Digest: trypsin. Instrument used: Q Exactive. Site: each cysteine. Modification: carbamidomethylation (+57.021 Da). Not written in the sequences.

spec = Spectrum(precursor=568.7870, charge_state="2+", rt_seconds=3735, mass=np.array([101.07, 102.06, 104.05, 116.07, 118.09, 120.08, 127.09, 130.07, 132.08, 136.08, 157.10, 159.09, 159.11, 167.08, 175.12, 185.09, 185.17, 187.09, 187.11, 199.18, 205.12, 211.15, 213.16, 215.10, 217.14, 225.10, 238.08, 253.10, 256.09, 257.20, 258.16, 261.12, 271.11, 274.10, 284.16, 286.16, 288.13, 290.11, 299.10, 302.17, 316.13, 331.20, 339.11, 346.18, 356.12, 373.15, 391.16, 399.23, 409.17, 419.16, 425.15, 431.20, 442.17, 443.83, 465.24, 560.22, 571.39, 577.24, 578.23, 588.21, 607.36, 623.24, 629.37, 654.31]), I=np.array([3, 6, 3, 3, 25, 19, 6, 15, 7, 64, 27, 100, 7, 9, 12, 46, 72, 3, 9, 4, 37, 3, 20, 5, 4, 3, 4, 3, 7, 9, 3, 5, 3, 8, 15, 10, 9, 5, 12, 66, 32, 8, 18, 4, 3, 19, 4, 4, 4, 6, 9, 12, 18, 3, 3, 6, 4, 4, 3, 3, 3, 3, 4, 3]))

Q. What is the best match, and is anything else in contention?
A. {"IVWEGSYPSV": 0.99}

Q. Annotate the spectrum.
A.
E immonium 102.06
y1 118.09
Y immonium 136.08
internal-PS-CO 157.10
W immonium 159.09
internal-PS-H2O 167.08
internal-PS 185.09
a2 185.17
y2-H2O 187.11
y2 205.12
b2 213.16
internal-EGS-H2O 256.09
internal-VW-CO 258.16
internal-YP 261.12
internal-EGS 274.10
y3-H2O 284.16
internal-VW 286.16
internal-WE-CO 288.13
y3 302.17
internal-WE 316.13
internal-WEG 373.15
y4 465.24

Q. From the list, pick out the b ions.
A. b2.

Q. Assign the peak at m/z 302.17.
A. m/z 302.17 represents y3, namely the last 3 residues (PSV), charge 1+.

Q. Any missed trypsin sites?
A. Zero.